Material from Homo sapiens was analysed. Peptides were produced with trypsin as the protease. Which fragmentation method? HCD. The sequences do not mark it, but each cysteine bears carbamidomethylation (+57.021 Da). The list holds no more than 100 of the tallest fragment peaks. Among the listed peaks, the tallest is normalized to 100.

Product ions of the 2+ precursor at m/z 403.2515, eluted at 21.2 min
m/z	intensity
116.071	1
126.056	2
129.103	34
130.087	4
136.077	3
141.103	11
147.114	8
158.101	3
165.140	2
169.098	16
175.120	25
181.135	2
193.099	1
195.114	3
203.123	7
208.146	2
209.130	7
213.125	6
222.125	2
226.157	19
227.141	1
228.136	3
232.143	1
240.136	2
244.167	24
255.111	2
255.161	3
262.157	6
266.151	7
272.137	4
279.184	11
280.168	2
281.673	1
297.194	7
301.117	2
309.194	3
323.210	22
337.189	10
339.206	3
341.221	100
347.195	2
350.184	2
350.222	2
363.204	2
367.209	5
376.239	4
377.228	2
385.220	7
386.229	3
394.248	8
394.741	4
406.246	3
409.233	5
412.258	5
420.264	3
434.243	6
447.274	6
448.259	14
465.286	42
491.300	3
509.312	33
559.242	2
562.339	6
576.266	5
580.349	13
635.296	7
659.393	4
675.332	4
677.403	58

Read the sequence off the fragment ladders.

Charge 2+ and m/z 403.2515 put the neutral mass of the precursor at 804.488 Da.

y series, read from the C-terminus, starting from water plus a proton (19.018):
y1 147.114: +128.096 = K
y2 244.167: +97.053 = P
y3 341.221: +97.054 = P
y4 412.258: +71.037 = A
y5 509.312: +97.054 = P
y6 580.349: +71.037 = A
y7 677.403: +97.054 = P
Gap from the last y ion to MH+: 128.09 = K

We read the b series from the N-terminus, starting from a proton (1.007):
b2 226.157: +225.150 = a gap, perhaps K + P
b3 297.194: +71.037 = A
b4 394.248: +97.054 = P
b5 465.286: +71.038 = A
b6 562.339: +97.053 = P
b7 659.393: +97.054 = P
The last b ion falls 128.09 short of MH+ minus water, which corresponds to K

The spectrum matches KPAPAPPK, whose calculated mass is 804.486 Da.

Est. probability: 0.99
Peaks accounted for: y1 = 147.11 | y2 = 244.17 | y3 = 341.22 | y4 = 412.26 | y5 = 509.31 | y5^2+ = 255.16 | y6 = 580.35 | y7 = 677.40 | y7^2+ = 339.21 | b2 = 226.16 | b3 = 297.19 | b4 = 394.25 | b5 = 465.29 | b6 = 562.34 | b6^2+ = 281.67 | b7 = 659.39 | y1-H2O = 129.10 | y1-NH3 = 130.09 | y2-NH3 = 227.14 | y3-H2O = 323.21 | b2-H2O = 208.15 | b2-NH3 = 209.13 | b3-H2O = 279.18 | b3-NH3 = 280.17 | b4-H2O = 376.24 | b5-H2O = 447.27 | b5-NH3 = 448.26 | p-NH3^2+ = 394.74 | int. PA-CO = 141.10 | int. PA = 169.10 | int. PP = 195.11 | int. APA = 240.14 | int. PAP = 266.15 | int. PAPA = 337.19 | int. PAPP = 363.20 | int. PAPAP = 434.24